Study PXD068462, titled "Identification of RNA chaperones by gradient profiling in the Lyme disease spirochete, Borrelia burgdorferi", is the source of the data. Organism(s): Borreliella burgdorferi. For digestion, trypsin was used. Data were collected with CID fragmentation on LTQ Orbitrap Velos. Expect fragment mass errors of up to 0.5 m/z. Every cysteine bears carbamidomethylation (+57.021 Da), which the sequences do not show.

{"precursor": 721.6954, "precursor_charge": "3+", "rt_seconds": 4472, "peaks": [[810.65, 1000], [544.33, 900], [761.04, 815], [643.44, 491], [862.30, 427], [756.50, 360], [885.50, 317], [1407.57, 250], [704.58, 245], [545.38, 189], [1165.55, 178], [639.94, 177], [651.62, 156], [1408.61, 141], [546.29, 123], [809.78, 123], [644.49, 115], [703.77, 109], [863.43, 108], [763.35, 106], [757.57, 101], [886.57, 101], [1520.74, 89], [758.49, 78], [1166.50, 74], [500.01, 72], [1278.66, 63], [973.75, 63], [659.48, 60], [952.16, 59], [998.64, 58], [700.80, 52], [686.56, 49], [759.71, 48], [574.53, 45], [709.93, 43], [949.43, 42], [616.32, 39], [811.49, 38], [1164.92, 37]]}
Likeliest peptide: IEEEDFVSSEIEIVPAGTAK
Probability correct: 90%
Modifications: none; Monoisotopic mass: 2162.0631 Da; Bonds covered: 10 of 19; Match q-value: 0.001; Source protein: Probable M18 family aminopeptidase 1 (apeA, P0C925); Residues: 221-240; Species: Borreliella burgdorferi
Peak annotations: y6 (544.33), y7 (643.44), y8 (756.50), y9 (885.50), y10 (998.64), y10²⁺ (500.01), y13²⁺ (651.62), y14²⁺ (700.80), b5 (616.32), b6 (763.35), b7 (862.30), b8 (949.43), b10 (1165.55), b11 (1278.66), b11²⁺ (639.94), b12 (1407.57), b12²⁺ (704.58), b13 (1520.74), b13²⁺ (761.04), b14²⁺ (810.65), b18²⁺ (973.75), y18-H2O²⁺ (952.16), y6 iso1 (545.38), y7 iso1 (644.49), y8 iso1 (757.57), b7 iso1 (863.43), y9 iso1 (886.57), b10 iso1 (1166.50), b12 iso1 (1408.61)